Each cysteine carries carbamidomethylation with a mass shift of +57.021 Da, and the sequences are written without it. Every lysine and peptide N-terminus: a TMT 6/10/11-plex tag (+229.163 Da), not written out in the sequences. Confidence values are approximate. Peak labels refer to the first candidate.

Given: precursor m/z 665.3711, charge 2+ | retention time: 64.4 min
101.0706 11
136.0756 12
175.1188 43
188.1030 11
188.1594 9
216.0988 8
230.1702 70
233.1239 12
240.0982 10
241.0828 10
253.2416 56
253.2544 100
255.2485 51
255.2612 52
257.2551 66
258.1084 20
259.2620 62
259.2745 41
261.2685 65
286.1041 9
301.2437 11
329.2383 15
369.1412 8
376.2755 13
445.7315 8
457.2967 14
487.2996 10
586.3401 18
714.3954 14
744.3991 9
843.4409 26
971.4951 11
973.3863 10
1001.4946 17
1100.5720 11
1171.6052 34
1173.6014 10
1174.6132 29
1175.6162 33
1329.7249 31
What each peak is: 101.07 imm(Q), 175.12 y1, 230.17 whole tag, 301.24 a1, 329.24 b1, 457.30 b2, 487.30 y4, 586.34 b3, 714.40 b4, 744.40 y6, 843.44 b5, 971.50 b6, 1001.49 y8, 1329.72 precursor
Putative peptide: VQEQEQAIR (very high, 99%)
Chemical formula: C53[13C]4H97N16[15N]O19
Mass error: +1.9 ppm
Cleavages seen: 7 of 8
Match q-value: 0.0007
Source protein: TNF receptor-associated factor 2 (MGAL_10B080022, A0A8B6E7Q3)
Location: 274-282
Species: Mytilus galloprovincialis
Measured neutral mass: 1328.728 Da
Order not fixed by the main ion series: A7-I8

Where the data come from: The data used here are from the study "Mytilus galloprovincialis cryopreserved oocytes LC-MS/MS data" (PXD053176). The biological material was derived from Mytilus galloprovincialis. Recorded for this sample: material: oocytes; multiplexed conditions: seawater control, DMSO 1.5 M, ethylene glycol 1.5 M, each cryoprotectant with flash freezing or monitored slow freezing; fraction: 1. Protein digestion was performed with trypsin. Spectrometer: LTQ Orbitrap Elite.